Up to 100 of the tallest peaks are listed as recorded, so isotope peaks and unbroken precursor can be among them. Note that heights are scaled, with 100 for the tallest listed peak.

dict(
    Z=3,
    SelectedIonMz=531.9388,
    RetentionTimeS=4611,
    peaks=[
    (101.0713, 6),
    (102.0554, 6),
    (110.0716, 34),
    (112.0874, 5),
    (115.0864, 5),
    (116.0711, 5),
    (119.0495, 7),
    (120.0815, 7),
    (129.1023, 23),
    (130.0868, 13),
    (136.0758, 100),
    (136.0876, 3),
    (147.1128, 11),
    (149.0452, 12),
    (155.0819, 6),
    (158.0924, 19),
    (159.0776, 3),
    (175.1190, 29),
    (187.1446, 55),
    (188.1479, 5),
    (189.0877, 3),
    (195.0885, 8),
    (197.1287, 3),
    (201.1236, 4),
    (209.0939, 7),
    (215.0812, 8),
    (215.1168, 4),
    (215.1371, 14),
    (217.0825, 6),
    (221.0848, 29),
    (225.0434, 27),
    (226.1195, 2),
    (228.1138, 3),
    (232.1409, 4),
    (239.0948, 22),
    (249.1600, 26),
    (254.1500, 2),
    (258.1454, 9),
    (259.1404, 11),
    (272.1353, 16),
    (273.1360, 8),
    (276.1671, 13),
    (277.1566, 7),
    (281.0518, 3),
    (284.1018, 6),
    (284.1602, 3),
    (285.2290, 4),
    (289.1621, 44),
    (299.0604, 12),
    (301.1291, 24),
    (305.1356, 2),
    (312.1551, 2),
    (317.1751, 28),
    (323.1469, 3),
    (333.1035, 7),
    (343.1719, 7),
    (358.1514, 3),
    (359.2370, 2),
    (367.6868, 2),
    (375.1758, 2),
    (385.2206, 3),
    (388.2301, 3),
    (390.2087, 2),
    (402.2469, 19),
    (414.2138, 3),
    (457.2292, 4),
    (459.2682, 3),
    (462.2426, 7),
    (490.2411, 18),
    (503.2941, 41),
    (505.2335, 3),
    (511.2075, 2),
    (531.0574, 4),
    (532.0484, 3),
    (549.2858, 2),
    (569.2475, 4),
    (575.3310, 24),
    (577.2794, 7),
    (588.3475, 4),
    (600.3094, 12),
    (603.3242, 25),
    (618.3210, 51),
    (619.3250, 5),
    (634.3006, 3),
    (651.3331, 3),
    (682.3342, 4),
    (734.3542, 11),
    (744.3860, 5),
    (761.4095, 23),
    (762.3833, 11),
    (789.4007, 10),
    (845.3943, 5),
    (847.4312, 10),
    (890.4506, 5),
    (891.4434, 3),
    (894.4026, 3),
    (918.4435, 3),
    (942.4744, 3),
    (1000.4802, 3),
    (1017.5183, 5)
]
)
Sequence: YLYHGQTLDTLGGR, 98%
Calculated mass: 1592.7947 Da; Bond coverage: 9 of 13; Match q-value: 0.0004; Stretches of unproven order: Y1-L2, Y3-H4, Q6-L8
Peak identities: y1 = 175.1190; y2 = 232.1409; y3 = 289.1621; y4 = 402.2469; y5 = 503.2941; y6 = 618.3210; b2 = 277.1566; b4 = 577.2794; b5 = 634.3006; y1-NH3 = 158.0924; y2-NH3 = 215.1168; y3-NH3 = 272.1353; y4-NH3 = 385.2206; y6-H2O = 600.3094; b7-H2O = 845.3943; a2 = 249.1600; a4 = 549.2858; int TL-CO = 187.1446; int DT-CO = 189.0877; int HG = 195.0885; int TL-H2O = 197.1287; int TL = 215.1371; int DT = 217.0825; int YH-CO = 273.1360; int YH = 301.1291; int HGQ = 323.1469; int YHG = 358.1514; int LYH = 414.2138; imm(Q) = 101.0713; imm(H) = 110.0716; imm(R-NH3) = 112.0874; imm(Y) = 136.0758; int TL-CO isotope = 188.1479; y6 isotope = 619.3250

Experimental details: Proteolysis: trypsin. Acquisition instrument: Q Exactive HF.